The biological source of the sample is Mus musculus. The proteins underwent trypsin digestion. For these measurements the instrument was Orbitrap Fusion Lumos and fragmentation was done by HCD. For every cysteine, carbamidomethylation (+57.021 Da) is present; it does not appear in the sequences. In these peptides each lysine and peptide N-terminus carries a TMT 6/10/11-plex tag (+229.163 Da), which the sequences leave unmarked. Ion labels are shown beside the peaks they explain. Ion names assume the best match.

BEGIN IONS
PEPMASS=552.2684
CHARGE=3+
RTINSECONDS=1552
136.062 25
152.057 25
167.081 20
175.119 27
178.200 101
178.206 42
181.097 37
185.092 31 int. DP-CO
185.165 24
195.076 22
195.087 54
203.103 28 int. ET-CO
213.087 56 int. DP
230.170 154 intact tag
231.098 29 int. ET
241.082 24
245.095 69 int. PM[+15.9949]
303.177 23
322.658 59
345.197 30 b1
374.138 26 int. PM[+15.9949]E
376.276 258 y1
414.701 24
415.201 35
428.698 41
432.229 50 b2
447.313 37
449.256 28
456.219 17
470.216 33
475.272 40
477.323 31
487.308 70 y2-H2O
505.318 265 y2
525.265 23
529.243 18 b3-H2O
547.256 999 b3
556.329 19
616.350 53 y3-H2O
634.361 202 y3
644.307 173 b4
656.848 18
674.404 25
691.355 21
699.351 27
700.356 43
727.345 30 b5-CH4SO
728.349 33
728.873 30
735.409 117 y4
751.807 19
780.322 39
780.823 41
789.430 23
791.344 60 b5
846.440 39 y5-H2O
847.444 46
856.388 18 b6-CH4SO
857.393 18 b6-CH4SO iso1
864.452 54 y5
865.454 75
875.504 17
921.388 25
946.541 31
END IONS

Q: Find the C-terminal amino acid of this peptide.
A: Lysine, written K.

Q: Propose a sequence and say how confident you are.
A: DSDPM[+15.9949]ETEEK (99%)